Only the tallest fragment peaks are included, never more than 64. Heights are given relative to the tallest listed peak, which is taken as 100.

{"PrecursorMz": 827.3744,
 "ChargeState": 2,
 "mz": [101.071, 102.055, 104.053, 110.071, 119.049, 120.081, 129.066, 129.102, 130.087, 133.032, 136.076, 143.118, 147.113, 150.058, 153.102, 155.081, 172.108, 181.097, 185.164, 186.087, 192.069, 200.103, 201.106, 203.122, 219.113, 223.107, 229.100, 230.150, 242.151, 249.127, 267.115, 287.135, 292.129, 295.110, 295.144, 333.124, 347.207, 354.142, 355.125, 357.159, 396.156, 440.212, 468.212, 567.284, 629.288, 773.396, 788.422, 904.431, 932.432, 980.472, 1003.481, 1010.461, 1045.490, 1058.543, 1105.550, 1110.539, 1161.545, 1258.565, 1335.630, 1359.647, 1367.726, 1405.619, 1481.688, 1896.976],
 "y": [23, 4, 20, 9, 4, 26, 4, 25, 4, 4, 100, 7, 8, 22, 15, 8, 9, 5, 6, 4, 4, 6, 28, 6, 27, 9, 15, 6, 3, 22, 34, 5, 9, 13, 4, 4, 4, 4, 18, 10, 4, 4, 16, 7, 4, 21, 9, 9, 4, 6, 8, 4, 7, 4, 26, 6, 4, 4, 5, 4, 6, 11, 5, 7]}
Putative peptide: YMTGQTLHIDGGMVM - highly likely
PTMs: none; Chemical formula: C70H112N18O22S3; Monoisotopic mass: 1652.7361 Da; Matched intensity: 40%; Cleavages seen: 5 of 14; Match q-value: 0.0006; From protein: 3-oxoacyl-[acyl-carrier-protein] reductase FabG (fabG, P51831); Residues: 232-246; Organism: Bacillus subtilis; Neutral mass: 1652.734 Da; Order taken from the database: Y1-M2, G4-H8, I9-M13
Fragment ions: 150.058 [y1] | 249.127 [y2] | 1359.647 [y13] | 295.110 [b2] | 396.156 [b3] | 932.432 [b8] | 1405.619 [b13] | 629.288 [b12-NH3^2] | 267.115 [a2] | 904.431 [a8] | 287.135 [int TGQ] | 101.071 [Q immonium] | 104.053 [M immonium] | 110.071 [H immonium] | 136.076 [Y immonium]

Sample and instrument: Taxonomy: Bacillus subtilis subsp. subtilis str. 168. Sample conditions: strain: 168. Proteins were cut into peptides with trypsin. Source instrument: Q Exactive.